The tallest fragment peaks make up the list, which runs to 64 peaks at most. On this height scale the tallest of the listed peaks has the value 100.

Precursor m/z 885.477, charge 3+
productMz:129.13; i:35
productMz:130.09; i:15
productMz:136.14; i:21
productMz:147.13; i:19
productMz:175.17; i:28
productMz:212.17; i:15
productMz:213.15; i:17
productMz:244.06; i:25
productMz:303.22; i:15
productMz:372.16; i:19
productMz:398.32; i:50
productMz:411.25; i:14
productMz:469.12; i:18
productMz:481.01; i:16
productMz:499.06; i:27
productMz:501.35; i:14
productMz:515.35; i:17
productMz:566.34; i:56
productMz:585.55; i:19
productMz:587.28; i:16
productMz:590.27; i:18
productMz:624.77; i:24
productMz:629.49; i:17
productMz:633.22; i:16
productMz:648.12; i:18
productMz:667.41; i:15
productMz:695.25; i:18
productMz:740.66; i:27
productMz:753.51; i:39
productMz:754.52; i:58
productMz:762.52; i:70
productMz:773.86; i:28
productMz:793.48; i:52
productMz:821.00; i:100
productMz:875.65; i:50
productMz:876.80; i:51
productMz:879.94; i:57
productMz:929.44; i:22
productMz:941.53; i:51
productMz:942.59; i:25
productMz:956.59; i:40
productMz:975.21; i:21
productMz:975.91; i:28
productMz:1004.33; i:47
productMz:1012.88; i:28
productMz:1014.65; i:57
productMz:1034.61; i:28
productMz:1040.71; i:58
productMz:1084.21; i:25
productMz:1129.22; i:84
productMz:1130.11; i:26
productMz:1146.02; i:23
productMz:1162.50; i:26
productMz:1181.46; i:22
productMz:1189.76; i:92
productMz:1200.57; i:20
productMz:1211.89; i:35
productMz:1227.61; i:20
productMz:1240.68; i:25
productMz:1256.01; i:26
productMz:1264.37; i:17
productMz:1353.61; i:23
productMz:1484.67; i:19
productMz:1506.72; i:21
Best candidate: SGPRPPLPPDRPGAGAPPPPPPSTSVR (90%)
Modifications: none
Elemental formula: C118H188N36O34
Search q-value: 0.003
Order not fixed by the main ion series: S1-G2, P3-R4, P5-L7, P8-D10, P12-A16, P21-V26
Matched peaks: 175.17 -> y1; 1034.61 -> y10; 566.34 -> y11^2; 1484.67 -> y16; 821.00 -> y17^2; 975.91 -> y20^2; 1129.22 -> y23^2; 1256.01 -> y25^2; 398.32 -> b4; 1014.65 -> b10; 762.52 -> b16^2; 956.59 -> b20^2; 1240.68 -> b26^2; 753.51 -> y23^3 or b16-H2O^2; 879.94 -> p-H2O^3

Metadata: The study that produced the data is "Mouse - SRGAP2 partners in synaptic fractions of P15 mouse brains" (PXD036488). Origin (species): Mus musculus. Sample conditions: strain: Swiss; material: brain synaptic membrane fraction; time: postnatal day 15; extract: co-immunoprecipitation, on-bead tryptic digest. Proteins were proteolysed with trypsin. Instrument: Orbitrap Fusion; fragmentation: HCD. Fragment m/z values are accurate only to about 0.5.